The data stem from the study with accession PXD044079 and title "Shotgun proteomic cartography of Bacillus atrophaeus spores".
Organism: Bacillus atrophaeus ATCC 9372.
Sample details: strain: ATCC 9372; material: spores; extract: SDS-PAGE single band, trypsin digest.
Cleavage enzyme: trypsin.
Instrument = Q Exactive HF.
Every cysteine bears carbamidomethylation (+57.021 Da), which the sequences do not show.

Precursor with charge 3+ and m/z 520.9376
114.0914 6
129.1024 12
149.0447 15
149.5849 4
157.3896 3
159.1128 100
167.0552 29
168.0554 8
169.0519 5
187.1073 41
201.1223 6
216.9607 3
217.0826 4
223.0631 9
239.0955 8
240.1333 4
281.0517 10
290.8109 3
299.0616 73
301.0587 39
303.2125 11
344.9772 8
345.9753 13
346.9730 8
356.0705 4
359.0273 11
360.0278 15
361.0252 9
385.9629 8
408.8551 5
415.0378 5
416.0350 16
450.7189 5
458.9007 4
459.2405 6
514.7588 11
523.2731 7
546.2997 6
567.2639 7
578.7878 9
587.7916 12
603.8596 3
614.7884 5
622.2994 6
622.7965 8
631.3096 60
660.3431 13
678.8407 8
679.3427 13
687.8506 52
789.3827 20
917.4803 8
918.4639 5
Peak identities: 303.2125 is y2 | 546.2997 is y5 | 660.3431 is y6 | 789.3827 is y7 | 917.4803 is y8 | 459.2405 is y8++ | 523.2731 is y9++ | 587.7916 is y10++ | 631.3096 is y11++ | 687.8506 is y12++ | 458.9007 is y12+++ | 187.1073 is b2 | 129.1024 is y1-H2O | 514.7588 is y9-NH3++ | 578.7878 is y10-H2O++ | 622.2994 is y11-H2O++ | 622.7965 is y11-NH3++ | 678.8407 is y12-H2O++ | 679.3427 is y12-NH3++ | 159.1128 is a2 | 201.1223 is internal LS | 217.0826 is internal SE
Candidates:
  SVLSEQKENGADRK (99%)
Modifications: none; Monoisotopic mass: 1559.7903 Da; Intensity explained: 55%; Backbone bonds with an ion: 9 of 13; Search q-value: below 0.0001; Source protein: Aminomethyltransferase (gcvT, A0ABN3ZFM5); Stretches of unproven order: S1-V2, G10-D12, R13-K14